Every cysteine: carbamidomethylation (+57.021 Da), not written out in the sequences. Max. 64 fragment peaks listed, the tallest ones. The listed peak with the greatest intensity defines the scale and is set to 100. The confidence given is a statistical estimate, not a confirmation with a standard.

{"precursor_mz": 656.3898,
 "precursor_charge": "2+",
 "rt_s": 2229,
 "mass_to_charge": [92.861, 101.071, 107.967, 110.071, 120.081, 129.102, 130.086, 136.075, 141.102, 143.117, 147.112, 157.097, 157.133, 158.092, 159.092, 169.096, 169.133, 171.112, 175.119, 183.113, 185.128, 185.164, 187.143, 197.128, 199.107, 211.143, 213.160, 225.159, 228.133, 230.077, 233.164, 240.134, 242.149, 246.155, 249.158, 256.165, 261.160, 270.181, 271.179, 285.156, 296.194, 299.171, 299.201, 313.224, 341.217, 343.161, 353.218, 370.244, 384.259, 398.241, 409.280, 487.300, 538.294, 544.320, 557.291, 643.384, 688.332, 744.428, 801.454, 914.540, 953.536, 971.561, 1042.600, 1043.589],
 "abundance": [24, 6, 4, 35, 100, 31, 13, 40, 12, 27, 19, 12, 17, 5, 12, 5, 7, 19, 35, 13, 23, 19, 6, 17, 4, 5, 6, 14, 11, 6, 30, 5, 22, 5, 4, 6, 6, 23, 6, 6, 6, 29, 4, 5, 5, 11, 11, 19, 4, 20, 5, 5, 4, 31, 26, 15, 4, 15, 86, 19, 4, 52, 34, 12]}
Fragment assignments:
175.12: y1
246.16: y2
487.30: y5
544.32: y6
643.38: y7
744.43: y8
801.45: y9
914.54: y10
971.56: y11
1042.60: y12
157.10: b2
270.18: b3
341.22: b4
398.24: b5
158.09: y1-17
953.54: y11-18
129.10: a2
313.22: a4
370.24: a5
228.13: internal GLG
242.15: internal GIA
299.17: internal GIAG
Proposed sequence: VGIAGLGTVGAAVAR
Certainty: firm, 99%
Mass error: -1.5 ppm
Neutral mass: 1310.765 Da
Order not fixed by the main ion series: V1-G2, A11-V13

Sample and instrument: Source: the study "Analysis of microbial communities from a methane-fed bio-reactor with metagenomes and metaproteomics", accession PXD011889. Proteins were proteolysed with trypsin. The instrument was Q Exactive Plus, and the fragmentation method was HCD.